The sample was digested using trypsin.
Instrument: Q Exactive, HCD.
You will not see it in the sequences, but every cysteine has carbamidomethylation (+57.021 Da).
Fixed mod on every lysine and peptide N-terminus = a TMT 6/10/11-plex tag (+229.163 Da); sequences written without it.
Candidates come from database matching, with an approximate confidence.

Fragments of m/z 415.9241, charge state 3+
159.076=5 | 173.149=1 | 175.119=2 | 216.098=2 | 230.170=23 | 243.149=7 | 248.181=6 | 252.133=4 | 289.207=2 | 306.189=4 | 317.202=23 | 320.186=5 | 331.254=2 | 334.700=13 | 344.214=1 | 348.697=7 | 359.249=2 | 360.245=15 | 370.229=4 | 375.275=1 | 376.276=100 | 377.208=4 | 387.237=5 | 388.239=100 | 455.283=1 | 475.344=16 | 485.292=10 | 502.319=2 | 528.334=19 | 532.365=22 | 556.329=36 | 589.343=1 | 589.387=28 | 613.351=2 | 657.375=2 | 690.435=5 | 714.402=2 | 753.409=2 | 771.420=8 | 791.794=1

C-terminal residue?
K, lysine.

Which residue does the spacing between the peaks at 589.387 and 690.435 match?
The step is 101.048; threonine (T) has residue mass 101.048 and matches it.

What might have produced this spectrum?
SAPATGGVK
How sure: very strong, 99%

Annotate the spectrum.
159.08 (internal-TG), 216.10 (internal-TGG), 230.17 (whole tag), 289.21 (a1), 317.20 (b1), 359.25 (y1-NH3), 360.25 (a2), 370.23 (b2-H2O), 376.28 (y1), 388.24 (b2), 475.34 (y2), 485.29 (b3), 528.33 (a4), 532.37 (y3), 556.33 (b4), 589.39 (y4), 657.38 (b5), 690.44 (y5), 714.40 (b6), 753.41 (b7-H2O), 771.42 (b7)

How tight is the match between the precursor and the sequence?
The calculated m/z equals 415.9238; accordingly, the error equals +0.8 ppm.

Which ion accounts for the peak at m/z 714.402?
The peak at m/z 714.402 is assigned to b6, which represents the first 6 residues (SAPATG), charge 1+.

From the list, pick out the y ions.
y1, y2, y3, y4 and y5.

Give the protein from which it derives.
Histone H3.1 (H3C1, P68431), residues 29 to 37 (not unique: other genes encoding it, 3).